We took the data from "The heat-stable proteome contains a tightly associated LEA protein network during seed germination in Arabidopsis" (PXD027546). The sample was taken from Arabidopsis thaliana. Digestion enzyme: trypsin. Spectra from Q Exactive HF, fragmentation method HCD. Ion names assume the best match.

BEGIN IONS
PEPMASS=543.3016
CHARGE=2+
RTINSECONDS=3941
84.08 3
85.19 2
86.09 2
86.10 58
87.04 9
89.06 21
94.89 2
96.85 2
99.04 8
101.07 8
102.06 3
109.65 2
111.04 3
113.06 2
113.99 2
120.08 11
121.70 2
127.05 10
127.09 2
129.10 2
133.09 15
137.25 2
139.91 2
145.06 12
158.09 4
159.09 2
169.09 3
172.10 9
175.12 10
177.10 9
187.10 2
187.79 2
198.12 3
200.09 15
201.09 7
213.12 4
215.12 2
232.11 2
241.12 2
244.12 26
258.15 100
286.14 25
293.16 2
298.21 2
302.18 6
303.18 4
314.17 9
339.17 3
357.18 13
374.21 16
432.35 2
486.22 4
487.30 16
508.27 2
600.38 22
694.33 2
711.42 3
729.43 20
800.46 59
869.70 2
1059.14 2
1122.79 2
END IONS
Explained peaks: 86.10 is L/I immonium, 102.06 is E immonium, 145.06 is a1, 158.09 is y1-NH3, 175.12 is y1, 201.09 is AE internal, 215.12 is y2-NH3, 258.15 is a2, 286.14 is b2, 298.21 is LIA internal, 303.18 is y3, 314.17 is LAE internal, 339.17 is b3-H2O, 357.18 is b3, 374.21 is y4, 486.22 is b4, 487.30 is y5, 600.38 is y6, 711.42 is y7-H2O, 729.43 is y7, 800.46 is y8
Peptide candidates: {"[Carbamidomethyl]-DLAELIAAGR": "weak, 45%", "D[Carbamidomethyl]LAELIAAGR": "very weak, 25%"}
Too few site-determining ions to place the modification firmly.